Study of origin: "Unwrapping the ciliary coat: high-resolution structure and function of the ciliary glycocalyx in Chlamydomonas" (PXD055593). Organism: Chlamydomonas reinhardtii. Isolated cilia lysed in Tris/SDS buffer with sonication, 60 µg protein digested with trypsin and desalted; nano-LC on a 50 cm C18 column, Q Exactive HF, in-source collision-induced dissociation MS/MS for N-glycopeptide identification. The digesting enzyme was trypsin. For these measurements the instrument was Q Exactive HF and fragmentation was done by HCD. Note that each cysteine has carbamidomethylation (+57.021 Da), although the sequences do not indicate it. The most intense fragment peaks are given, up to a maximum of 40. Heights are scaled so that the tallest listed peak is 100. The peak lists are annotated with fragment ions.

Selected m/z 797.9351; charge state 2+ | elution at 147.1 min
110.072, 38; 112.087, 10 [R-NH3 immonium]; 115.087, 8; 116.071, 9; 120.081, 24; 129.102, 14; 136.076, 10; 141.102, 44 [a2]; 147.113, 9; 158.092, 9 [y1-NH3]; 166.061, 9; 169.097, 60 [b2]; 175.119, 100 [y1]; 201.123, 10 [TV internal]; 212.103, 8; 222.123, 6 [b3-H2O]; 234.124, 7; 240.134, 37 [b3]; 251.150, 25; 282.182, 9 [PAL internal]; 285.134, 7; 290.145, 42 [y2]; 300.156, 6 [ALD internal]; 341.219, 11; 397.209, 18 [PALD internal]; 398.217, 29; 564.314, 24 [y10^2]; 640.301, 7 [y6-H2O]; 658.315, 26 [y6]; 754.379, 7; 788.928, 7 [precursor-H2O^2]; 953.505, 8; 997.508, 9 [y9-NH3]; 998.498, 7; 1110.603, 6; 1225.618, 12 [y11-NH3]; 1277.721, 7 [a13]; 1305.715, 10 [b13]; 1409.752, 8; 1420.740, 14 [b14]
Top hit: APALDLTVRPAAEDR (prob. 90%)
PTMs: none | Share of listed intensity explained: 66% | Bond coverage: 6 of 14 | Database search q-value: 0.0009 | Protein match: AAA+ ATPase domain-containing protein (CHLRE_17g747247v5, A0A2K3CS49) | Location: 929-943 | Species: Chlamydomonas reinhardtii | Peptide ends: one end was not made by the enzyme